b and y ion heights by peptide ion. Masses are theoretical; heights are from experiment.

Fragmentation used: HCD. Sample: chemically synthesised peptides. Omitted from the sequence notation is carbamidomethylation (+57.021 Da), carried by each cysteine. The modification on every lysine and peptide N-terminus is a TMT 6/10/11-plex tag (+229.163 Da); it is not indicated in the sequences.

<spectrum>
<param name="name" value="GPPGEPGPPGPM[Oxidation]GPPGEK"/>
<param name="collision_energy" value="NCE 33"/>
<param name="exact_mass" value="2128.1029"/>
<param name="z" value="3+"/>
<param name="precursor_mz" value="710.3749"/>
<productMz>287.192 330.200 376.276 378.726 384.244 505.318 529.281 538.319 562.340 606.318 654.845 659.393 667.361 683.355 731.882 756.445 764.414 813.467 821.435 918.488 1057.555 1072.562 1114.576 1211.629</productMz>
<h>1500 1100 1700 3601 700 500 2100 1899 1100 1700 5801 4099 10000 700 1400 3799 700 3701 7002 500 800 1400 800 1500</h>
<ion>"b1" "y4 2+" "y1" "y5 2+" "b2" "y2" "y8 2+" "b4" "y3" "y10 2+" "y11 2+" "y4" "b5" "y12 2+" "y13 2+" "y5" "b6" "y6" "b7" "b8" "y8" "b10" "y9" "y10"</ion>
</spectrum>

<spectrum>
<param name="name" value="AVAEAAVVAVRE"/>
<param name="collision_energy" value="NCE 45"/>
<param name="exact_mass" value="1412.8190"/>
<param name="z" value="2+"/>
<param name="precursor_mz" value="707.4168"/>
<productMz>148.060 301.207 304.162 336.706 372.224 400.276 403.230 471.313 474.267 557.317 573.336 600.355 671.393 672.404 742.430 743.441 814.478 841.498 940.567 943.521 1011.604 1014.558 1113.626</productMz>
<h>200 10000 1300 400 300 4500 800 2500 900 300 600 4700 6299 2500 8501 3601 1700 2700 400 300 200 700 600</h>
<ion>"y1" "b1" "y2" "y6 2+" "y7 2+" "b2" "y3" "b3" "y4" "y11 2+" "y5" "b4" "b5" "y6" "b6" "y7" "y8" "b7" "b8" "y9" "b9" "y10" "y11"</ion>
</spectrum>

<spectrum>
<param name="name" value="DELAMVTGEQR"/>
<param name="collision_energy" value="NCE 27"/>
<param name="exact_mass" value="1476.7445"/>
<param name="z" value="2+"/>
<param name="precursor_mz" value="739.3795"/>
<productMz>175.119 303.178 345.197 474.240 587.324 590.289 658.361 689.358 789.401 820.398 888.470 891.435 989.518 1004.519 1133.562 1175.582</productMz>
<h>3899 10000 4800 3301 2100 1100 3000 1000 2400 700 1200 900 600 800 700 900</h>
<ion>"y1" "y2" "b1" "b2" "b3" "y5" "b4" "y6" "b5" "y7" "b6" "y8" "b7" "y9" "y10" "b9"</ion>
</spectrum>